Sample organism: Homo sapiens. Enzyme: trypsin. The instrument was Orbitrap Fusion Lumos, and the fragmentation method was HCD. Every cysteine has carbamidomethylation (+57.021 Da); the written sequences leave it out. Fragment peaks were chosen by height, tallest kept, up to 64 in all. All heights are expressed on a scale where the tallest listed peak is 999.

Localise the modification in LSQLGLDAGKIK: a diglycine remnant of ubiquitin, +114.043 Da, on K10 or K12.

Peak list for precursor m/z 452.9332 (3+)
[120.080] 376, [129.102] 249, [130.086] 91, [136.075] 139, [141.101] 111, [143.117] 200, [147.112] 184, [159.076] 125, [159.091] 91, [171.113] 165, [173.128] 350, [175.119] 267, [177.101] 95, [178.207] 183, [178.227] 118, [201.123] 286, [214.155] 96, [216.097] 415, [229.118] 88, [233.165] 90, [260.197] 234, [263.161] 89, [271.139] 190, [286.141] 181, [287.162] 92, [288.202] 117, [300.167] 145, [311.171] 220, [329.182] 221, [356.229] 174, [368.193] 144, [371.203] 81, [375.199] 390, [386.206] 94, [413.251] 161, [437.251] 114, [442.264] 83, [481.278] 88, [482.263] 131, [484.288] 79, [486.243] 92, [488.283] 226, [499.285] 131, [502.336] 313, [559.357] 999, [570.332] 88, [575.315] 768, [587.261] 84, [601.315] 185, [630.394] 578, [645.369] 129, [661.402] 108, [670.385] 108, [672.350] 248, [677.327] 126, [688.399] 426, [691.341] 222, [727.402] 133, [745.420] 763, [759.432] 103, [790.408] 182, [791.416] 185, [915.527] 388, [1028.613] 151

Supporting ion data: y1 at 147.112 and y2 at 260.197. Fit: K10, not K12. The site is K10, and the peptide is written LSQLGLDAGK[GG]IK.

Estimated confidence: very high, 99%
Peak assignments: 129.10 y1-H2O | 130.09 y1-NH3 | 143.12 int. LG-CO | 147.11 y1 | 171.11 int. LG | 173.13 a2 | 201.12 b2 | 216.10 int. SQ | 229.12 int. LD | 260.20 y2 | 286.14 int. GLD | 300.17 int. GK[GG] | 311.17 b3-H2O | 329.18 b3 | 356.23 int. K[GG]I | 371.20 int. AGK[GG] | 386.21 int. SQLG | 413.25 int. GK[GG]I | 442.26 b4 | 481.28 b5-H2O | 482.26 b5-NH3 | 484.29 int. AGK[GG]I | 499.29 b5 | 502.34 y3 | 559.36 y4 | 570.33 y10-NH3 2+ | 630.39 y5 | 727.40 b7 | 745.42 y6 | 915.53 y8 | 1028.61 y9